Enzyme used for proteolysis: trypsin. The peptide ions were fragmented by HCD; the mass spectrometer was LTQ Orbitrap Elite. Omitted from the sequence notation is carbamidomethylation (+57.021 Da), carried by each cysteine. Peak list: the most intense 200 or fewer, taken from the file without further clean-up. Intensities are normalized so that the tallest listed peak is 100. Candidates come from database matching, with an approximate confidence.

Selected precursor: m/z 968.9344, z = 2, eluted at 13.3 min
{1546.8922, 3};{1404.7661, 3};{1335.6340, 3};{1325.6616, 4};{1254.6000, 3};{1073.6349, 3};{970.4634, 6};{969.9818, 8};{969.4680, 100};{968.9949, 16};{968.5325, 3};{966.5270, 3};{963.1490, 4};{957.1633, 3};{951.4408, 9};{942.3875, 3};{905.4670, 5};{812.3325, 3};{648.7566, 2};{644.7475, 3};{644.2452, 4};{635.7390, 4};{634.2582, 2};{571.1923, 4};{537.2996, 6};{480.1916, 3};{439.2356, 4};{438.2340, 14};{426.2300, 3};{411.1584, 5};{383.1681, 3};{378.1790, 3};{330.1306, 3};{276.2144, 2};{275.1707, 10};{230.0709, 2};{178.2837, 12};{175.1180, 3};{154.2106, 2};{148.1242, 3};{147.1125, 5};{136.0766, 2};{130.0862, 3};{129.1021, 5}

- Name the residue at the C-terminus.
  Lysine (K).

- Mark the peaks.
  147.1125 (y_1 +K), 275.1707 (y_3 +GA), 438.2340 (y_4 +Y), 537.2996 (y_5 +V), 426.2300 (y_8++ +NSL), 411.1584 (b_4), 571.1923 (b_5 +C), 812.3325 (b_7 +LQ), 644.2452 (b_11++), 129.1021 (y_1-H2O), 130.0862 (y_1-NH3), 383.1681 (a_4), 136.0766 (imm(Y)), 439.2356 (y_4 isotope), 644.7475 (b_11++ isotope)

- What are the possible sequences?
  DGTHCLQCNNSLVYGAK
Chance of being right: 99%

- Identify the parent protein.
  Zona pellucida-binding protein 1 (Zpbp, Q62522), residues 331 to 347.

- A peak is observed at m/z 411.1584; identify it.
  mz=411.1584; ion=b_4; description=the first 4 residues (DGTH), charge 1+

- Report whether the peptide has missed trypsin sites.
  It has none.

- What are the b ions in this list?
  b4, b5, b7 and b11.